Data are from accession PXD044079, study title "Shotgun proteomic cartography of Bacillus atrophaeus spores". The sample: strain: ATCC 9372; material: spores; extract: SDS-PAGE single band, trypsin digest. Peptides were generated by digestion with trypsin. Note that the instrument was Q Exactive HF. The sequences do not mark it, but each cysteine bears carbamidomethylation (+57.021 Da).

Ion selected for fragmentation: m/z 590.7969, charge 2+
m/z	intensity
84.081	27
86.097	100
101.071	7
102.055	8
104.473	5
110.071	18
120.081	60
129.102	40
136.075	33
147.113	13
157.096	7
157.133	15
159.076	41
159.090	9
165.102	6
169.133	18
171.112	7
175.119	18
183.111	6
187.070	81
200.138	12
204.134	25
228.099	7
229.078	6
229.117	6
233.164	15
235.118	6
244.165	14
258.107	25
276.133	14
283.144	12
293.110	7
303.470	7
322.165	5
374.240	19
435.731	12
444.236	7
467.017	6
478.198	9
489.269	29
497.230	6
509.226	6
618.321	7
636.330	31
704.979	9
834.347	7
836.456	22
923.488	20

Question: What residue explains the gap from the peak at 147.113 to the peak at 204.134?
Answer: The step is 57.021; glycine (G) has residue mass 57.021 and matches it.

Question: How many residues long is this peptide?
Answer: Residues: 12.

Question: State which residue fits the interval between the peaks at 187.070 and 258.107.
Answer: The step is 71.037; alanine (A) has residue mass 71.037 and matches it.

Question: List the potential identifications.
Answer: DAASSIFN(deam)GIGK, probability 99%

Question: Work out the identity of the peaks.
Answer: imm. K-NH3 = 84.081, imm. L/I = 86.097, imm. F = 120.081, y1-H2O = 129.102, y1 = 147.113, a2 = 159.076, int(GI) = 171.112, b2 = 187.070, y2 = 204.134, b3 = 258.107, y4 = 374.240, y5 = 489.269, y6 = 636.330, y8 = 836.456, y9 = 923.488

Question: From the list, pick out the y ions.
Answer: y1, y2, y4, y5, y6, y8 and y9.

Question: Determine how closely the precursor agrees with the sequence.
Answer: With a calculated m/z of 590.7959, the error comes to +1.8 ppm.

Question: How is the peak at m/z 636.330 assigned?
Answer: The peak at m/z 636.330 is the ion y6, which here means the last 6 residues (FNGIGK), charge 1+.

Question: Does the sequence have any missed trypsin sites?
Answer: None.